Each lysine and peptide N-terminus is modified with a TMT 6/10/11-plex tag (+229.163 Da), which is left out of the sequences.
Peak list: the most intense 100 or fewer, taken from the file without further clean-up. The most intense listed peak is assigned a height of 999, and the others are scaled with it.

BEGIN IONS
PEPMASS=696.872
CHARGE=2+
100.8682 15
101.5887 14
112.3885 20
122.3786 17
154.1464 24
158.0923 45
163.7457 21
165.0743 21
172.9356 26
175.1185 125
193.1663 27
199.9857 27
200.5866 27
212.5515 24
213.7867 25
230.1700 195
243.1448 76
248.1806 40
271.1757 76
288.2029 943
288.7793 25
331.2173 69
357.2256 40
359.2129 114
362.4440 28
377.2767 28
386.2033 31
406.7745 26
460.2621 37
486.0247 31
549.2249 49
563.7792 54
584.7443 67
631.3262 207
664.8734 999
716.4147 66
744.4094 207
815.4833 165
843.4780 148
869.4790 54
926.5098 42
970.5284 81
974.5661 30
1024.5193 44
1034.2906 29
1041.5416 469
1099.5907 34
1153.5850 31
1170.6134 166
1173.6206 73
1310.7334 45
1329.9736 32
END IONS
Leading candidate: ETGNLVM(+15.99)DIR
Est. probability: 99%
Other contenders: nothing close
Modified residues: oxidation on M7
Molecular formula: C55[13C]4H102N15[15N]O20S
Backbone bonds with an ion: 7 of 9
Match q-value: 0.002
Protein match: LIM domain 7 (LMO7, A0A8C0QLF0)
Protein positions: 1219-1228
Organism: Canis lupus
Precursor neutral mass: 1391.729 Da
Stretches of unproven order: G3-N4, M7-D8
Annotated peaks:
664.8734  p-CH4SO(2+)
288.2029  y_2
1041.5416  b_8-CH4SO
744.4094  b_5
631.3262  b_4
230.1700  tag ion
815.4833  a_6
843.4780  b_6
175.1185  y_1
359.2129  b_1
970.5284  y_9-CH4SO
271.1757  y_2-NH3
331.2173  a_1
716.4147  a_5
869.4790  y_8-CH4SO
158.0923  y_1-NH3
926.5098  b_7-CH4SO
460.2621  b_2
386.2033  y_3-NH3

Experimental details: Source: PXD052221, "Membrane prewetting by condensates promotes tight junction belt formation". In terms of species, the sample is from Canis lupus familiaris. Experimental condition: strain: MDCK-II. Proteins were subjected to digestion with trypsin. Measured on Orbitrap Fusion Lumos.